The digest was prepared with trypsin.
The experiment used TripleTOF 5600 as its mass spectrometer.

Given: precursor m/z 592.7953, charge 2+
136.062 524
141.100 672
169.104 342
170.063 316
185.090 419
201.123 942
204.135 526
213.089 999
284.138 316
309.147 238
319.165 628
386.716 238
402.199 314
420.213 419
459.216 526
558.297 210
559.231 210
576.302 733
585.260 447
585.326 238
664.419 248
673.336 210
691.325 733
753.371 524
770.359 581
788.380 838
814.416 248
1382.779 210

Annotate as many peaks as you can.
201.123 a2, 204.135 y2, 213.089 int(PD), 319.165 y3, 402.199 y4-H2O, 420.213 y4, 459.216 y5-H2O, 558.297 y6-H2O, 576.302 y6, 691.325 y7, 770.359 y8-H2O, 788.380 y8

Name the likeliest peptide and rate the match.
DIPAPDVGTN[+0.9840]GK
Assignment confidence: 95%